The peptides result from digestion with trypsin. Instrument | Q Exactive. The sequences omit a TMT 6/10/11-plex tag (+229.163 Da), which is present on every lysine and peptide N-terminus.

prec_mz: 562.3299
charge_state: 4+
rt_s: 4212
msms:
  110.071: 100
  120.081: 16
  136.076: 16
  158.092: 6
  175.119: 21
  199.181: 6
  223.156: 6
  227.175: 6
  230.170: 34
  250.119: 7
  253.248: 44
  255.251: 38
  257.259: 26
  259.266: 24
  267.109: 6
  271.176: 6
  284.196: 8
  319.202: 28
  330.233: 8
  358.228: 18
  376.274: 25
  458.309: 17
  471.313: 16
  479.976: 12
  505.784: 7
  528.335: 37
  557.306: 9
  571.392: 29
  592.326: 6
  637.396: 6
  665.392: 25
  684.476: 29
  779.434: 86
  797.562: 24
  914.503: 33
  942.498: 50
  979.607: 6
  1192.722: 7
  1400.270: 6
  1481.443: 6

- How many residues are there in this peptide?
  The peptide has 18 residues.

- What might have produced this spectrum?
  QLGHNYIGAEHLLLGLLR
Estimated confidence: 99%

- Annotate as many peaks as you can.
  H immonium = 110.071, Y immonium = 136.076, y1-NH3 = 158.092, y1 = 175.119, int(LL-CO) = 199.181, int(LL) = 227.175, intact tag = 230.170, int(EH) = 267.109, y2-NH3 = 271.176, int(LLG) = 284.196, a1 = 330.233, b1 = 358.228, y4 = 458.309, b2 = 471.313, b3 = 528.335, y5 = 571.392, b9(2+) = 592.326, a4 = 637.396, b4 = 665.392, y6 = 684.476, b5 = 779.434, y7 = 797.562, b15-H2O(2+) = 914.503, b6 = 942.498

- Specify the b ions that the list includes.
  b1, b2, b3, b4, b5, b6 and b9.

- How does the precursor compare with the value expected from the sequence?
  Calculated m/z 562.3297 implies an error of +0.3 ppm.